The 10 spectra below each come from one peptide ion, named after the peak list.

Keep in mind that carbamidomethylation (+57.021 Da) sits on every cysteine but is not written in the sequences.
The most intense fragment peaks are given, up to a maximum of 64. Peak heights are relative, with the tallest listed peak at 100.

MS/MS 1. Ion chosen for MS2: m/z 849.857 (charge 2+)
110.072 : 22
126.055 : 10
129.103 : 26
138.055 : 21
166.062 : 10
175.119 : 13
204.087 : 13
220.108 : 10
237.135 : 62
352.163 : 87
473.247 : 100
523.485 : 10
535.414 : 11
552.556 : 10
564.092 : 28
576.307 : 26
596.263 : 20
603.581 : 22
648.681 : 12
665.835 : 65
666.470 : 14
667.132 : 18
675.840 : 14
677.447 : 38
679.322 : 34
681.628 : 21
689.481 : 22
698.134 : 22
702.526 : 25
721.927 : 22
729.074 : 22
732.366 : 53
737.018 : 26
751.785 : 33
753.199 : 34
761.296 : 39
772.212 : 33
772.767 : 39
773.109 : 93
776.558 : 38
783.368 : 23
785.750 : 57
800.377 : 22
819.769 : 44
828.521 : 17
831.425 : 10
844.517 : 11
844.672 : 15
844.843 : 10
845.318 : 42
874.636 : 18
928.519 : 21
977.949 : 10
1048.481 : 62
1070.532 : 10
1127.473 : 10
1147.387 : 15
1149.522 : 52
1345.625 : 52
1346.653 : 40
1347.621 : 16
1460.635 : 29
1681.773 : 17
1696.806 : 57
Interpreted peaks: y5 = 473.247; y11 = 1048.481; y8 = 732.366; y12 = 1149.522; y14-H2O = 1347.621; y1 = 175.119; y9 = 831.425
Ranking:
1) GEM[+15.9949]SETGCVSTAPGGSR | 0.90
Modifications: oxidation on M3; Share of listed intensity explained: 16%; Bonds covered: 6 of 16

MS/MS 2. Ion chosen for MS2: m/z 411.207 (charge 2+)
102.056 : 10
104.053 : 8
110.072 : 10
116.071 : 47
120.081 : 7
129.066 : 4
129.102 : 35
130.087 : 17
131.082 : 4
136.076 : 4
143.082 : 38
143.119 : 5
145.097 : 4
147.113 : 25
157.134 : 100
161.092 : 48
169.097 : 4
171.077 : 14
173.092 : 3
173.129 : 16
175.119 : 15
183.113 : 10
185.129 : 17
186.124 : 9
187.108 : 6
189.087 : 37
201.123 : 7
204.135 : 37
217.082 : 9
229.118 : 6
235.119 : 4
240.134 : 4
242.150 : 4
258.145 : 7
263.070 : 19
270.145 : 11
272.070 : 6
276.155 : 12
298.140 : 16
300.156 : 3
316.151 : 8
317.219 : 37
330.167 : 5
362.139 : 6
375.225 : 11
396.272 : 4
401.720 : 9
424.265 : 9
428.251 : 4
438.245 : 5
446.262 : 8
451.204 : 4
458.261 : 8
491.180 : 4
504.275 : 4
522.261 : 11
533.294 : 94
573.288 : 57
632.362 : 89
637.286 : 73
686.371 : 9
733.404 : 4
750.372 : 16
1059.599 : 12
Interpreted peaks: a2 = 157.134; y5 = 637.286; y5-CH4SO = 573.288; y1-H2O = 129.102; y1 = 147.113; y1-NH3 = 130.087; b2 = 185.129; y6 = 750.372; y2 = 276.155; y3 = 375.225; y4 = 522.261; imm. E = 102.056; y6-CH4SO = 686.371; y4-CH4SO = 458.261; imm. M = 104.053; y2-H2O = 258.145; internal DM[+15.9949]V = 362.139; internal DM[+15.9949]VE = 491.180; b3 = 300.156
Ranking:
1) ALDM[+15.9949]VEK | 0.99
Modifications: oxidation on M4; Share of listed intensity explained: 38%; Bonds covered: 6 of 6

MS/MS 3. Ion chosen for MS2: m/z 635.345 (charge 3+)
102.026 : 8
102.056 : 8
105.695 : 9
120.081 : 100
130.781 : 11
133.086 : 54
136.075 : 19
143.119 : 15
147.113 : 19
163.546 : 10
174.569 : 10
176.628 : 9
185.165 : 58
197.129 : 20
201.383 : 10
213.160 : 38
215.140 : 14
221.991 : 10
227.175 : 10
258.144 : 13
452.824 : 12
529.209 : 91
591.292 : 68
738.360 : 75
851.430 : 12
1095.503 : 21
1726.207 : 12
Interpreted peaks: imm. F = 120.081; y6 = 738.360; y5 = 591.292; a2 = 185.165; b2 = 213.160; y9 = 1095.503; internal PV = 197.129; y1 = 147.113; internal TI = 215.140; y2-NH3 = 258.144; imm. E = 102.056
Ranking:
1) VIVSPVTIDELFGCVQK | 0.90
Modifications: only the fixed ones; Share of listed intensity explained: 59%; Bonds covered: 5 of 16

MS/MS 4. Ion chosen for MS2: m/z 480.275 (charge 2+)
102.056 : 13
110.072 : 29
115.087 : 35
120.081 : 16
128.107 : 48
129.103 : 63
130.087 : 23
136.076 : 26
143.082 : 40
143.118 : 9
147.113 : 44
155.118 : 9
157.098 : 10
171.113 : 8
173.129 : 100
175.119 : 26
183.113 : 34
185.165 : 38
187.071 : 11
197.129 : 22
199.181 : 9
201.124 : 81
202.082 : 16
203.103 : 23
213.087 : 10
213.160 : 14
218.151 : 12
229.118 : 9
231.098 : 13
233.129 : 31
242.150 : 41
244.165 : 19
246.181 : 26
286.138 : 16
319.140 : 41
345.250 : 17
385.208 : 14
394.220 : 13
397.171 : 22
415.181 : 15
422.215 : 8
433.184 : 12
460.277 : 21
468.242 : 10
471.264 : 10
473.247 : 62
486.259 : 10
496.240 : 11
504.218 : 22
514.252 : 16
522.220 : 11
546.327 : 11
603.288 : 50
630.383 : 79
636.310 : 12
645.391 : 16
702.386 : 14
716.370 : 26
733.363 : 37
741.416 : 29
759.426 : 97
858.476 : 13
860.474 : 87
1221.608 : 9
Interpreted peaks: a2 = 173.129; y7 = 759.426; y8 = 860.474; b2 = 201.124; y6 = 630.383; y1-H2O = 129.103; y1 = 147.113; b2-H2O = 183.113; y7-H2O = 741.416; y2 = 246.181; y1-NH3 = 130.087; y4 = 460.277; y3 = 345.250; internal GID = 286.138; internal EGID = 415.181; internal GIDV = 385.208; imm. E = 102.056
Ranking:
1) VTEGIDVVK | 0.99
Modifications: none; Share of listed intensity explained: 44%; Bonds covered: 7 of 8

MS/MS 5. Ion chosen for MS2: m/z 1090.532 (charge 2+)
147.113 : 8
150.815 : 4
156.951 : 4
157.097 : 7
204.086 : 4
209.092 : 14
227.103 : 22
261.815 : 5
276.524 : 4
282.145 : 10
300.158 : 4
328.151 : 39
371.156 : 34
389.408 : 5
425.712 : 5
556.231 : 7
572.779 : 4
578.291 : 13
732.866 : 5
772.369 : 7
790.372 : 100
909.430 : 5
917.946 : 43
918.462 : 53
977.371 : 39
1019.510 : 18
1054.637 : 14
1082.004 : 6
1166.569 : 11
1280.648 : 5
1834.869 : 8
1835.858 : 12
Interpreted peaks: y7 = 790.372; y8 = 918.462; y17^2+ = 917.946; b3-H2O = 328.151; internal PTGD = 371.156; b2-H2O = 227.103; y9 = 1019.510; y5 = 578.291; y17 13C = 1835.858; y10 = 1166.569; y17 = 1834.869; y1 = 147.113; y7-H2O = 772.369; internal PTGDGQ = 556.231; precursor-NH3^2+ = 1082.004; y13^2+ = 732.866; y17-NH3^2+ = 909.430
Ranking:
1) [+42.0106]-TTTPTGDGQLFTKPDTSGWK | 0.90
Modifications: acetylation on the N-terminus; Share of listed intensity explained: 75%; Bonds covered: 8 of 19

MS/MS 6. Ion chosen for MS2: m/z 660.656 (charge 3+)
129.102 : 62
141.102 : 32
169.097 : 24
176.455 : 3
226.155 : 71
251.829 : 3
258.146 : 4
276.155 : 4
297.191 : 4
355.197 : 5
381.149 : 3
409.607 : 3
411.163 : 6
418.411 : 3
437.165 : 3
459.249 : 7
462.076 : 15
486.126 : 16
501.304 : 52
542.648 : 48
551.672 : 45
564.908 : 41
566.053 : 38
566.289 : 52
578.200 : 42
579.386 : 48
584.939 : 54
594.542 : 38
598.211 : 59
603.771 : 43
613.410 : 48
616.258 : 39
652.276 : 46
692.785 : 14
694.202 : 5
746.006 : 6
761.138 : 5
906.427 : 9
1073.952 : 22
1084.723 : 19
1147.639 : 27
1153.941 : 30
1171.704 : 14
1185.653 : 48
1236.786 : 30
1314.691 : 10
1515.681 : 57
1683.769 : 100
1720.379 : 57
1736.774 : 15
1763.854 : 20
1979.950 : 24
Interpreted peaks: y15 = 1683.769; y1-H2O = 129.102; y13 = 1515.681; y4 = 501.304; a2 = 141.102; precursor = 1979.950; b2 = 169.097; y16^2+ = 906.427; b3 = 297.191; y2 = 276.155; y2-H2O = 258.146
Ranking:
1) APKPAPKDDDDDDVPKEK | 0.90
Modifications: none; Share of listed intensity explained: 25%; Bonds covered: 5 of 17

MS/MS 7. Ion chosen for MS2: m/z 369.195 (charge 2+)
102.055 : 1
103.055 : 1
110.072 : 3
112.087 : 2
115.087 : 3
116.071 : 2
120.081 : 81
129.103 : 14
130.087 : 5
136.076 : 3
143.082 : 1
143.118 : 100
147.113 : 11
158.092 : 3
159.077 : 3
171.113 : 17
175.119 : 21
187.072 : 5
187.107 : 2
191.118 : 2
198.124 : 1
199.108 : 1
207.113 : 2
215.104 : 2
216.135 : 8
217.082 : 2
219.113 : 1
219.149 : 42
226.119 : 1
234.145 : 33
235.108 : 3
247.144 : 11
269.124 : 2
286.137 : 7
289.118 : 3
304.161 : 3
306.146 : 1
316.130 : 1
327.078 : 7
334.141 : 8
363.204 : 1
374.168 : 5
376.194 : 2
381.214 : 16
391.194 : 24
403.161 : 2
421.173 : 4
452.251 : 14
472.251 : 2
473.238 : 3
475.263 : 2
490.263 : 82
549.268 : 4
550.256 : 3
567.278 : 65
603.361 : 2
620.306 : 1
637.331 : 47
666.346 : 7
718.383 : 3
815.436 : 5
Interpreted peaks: a2 = 143.118; imm. F = 120.081; y5 = 567.278; y2 = 234.145; b2 = 171.113; y3 = 381.214; y1-H2O = 129.103; y4 = 452.251; y1 = 147.113; internal DAF = 334.141; y2-H2O = 216.135; b3 = 286.137; y6 = 666.346; internal DA = 187.072; y1-NH3 = 130.087; internal DAFS = 421.173; y5-H2O = 549.268; internal FS = 235.108; y5-NH3 = 550.256; internal DA-CO = 159.077; internal AF-CO = 191.118; internal FS-CO = 207.113; internal VD = 215.104; internal VD-CO = 187.107; y3-H2O = 363.204; internal AFS = 306.146; internal AF = 219.113
Ranking:
1) AVDAFSK | 0.99
Modifications: none; Share of listed intensity explained: 59%; Bonds covered: 6 of 6

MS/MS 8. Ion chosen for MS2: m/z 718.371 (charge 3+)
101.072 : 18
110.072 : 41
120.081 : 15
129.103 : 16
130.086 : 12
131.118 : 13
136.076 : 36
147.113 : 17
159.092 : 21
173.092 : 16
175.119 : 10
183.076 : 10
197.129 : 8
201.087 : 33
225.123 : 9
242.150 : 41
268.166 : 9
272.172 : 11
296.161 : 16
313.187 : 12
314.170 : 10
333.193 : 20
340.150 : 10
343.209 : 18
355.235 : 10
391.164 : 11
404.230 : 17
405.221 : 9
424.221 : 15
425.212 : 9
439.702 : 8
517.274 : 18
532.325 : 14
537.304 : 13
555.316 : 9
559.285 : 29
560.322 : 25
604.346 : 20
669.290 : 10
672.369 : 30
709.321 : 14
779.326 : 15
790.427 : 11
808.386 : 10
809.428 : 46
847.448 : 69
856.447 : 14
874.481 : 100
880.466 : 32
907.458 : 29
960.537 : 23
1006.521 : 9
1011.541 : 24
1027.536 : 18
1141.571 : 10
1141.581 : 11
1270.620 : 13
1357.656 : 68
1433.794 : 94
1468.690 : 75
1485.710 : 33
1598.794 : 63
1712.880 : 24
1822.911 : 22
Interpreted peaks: y13-NH3 = 1468.690; y12 = 1357.656; y14 = 1598.794; y7 = 809.428; imm. H = 110.072; internal LQ = 242.150; b2 = 201.087; y13 = 1485.710; y8 = 880.466; y6 = 672.369; y5 = 559.285; y16-NH3 = 1822.911; y9 = 1027.536; imm. Q = 101.072; y3 = 343.209; a2 = 173.092; b3-H2O = 296.161; imm. F = 120.081; b4-H2O = 424.221; y15^2+ = 856.447; y11 = 1270.620; b5-H2O = 537.304; internal ALQ = 313.187; y2 = 272.172; internal ENF = 391.164; b3 = 314.170; internal LQL = 355.235; y1 = 175.119; b2-H2O = 183.076; y10 = 1141.571; y7^2+ = 405.221; b5 = 555.316
Ranking:
1) EALQLLQSENFAHLSEAPR | 0.99
Modifications: none; Share of listed intensity explained: 51%; Bonds covered: 16 of 18

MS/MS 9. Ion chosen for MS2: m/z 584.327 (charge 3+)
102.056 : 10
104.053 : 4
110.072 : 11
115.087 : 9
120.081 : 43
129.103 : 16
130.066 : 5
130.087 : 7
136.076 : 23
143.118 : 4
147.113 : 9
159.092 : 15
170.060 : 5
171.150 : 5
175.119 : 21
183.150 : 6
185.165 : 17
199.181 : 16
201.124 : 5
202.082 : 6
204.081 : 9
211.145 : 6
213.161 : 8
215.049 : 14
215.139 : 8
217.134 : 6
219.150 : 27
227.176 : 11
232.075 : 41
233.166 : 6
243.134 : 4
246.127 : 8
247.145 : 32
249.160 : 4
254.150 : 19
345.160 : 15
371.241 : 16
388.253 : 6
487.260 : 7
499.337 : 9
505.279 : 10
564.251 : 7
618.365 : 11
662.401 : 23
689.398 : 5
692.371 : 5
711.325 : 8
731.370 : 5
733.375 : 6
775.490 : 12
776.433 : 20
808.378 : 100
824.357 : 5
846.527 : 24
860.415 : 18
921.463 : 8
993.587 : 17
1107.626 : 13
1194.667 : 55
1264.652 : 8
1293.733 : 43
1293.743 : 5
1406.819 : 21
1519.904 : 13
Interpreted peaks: y10 = 1194.667; y11 = 1293.733; imm. F = 120.081; b2 = 232.075; y7 = 846.527; imm. Y = 136.076; y5 = 662.401; y1 = 175.119; y12 = 1406.819; y8 = 993.587; internal IV-CO = 185.165; y3 = 371.241; internal LI-CO = 199.181; b3 = 345.160; y13 = 1519.904; y9 = 1107.626; y6 = 775.490; internal LI = 227.176; y4 = 499.337; a2 = 204.081; internal IV = 213.161; internal SN = 202.082
Ranking:
1) ACLIVSNFALYKPVR | 0.99
Modifications: only the fixed ones; Share of listed intensity explained: 49%; Bonds covered: 12 of 14

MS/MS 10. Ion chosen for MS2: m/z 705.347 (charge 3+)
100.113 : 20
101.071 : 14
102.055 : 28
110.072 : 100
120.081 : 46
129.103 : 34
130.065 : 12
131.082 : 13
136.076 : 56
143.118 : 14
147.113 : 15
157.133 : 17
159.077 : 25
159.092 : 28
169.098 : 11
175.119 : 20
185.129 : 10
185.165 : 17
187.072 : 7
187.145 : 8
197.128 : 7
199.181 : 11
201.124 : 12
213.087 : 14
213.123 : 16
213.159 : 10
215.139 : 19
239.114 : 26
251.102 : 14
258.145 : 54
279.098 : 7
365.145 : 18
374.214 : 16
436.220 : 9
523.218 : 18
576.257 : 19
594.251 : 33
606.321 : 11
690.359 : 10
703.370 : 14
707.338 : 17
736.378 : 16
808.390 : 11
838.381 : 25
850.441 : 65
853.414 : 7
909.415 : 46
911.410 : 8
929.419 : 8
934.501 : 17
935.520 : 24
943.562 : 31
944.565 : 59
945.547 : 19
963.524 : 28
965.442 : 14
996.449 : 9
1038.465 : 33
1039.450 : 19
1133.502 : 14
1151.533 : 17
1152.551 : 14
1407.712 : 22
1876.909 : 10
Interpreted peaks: imm. H = 110.072; y7 = 850.441; imm. F = 120.081; y8 = 963.524; imm. E = 102.055; b2 = 239.114; y1 = 175.119; b10^2+ = 576.257; y3 = 374.214; y6 = 703.370; b10-H2O = 1133.502; imm. Q = 101.071; y14^2+ = 808.390; b9-H2O = 996.449
Ranking:
1) HTIFVGDDEHLFLTDQAR | 0.90
Modifications: none; Share of listed intensity explained: 30%; Bonds covered: 7 of 17

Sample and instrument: The sample analysed here came from Trypanosoma brucei. Protease: trypsin. Analysis was carried out on Q Exactive. The software merged each recognised isotope cluster into one peak at charge 1.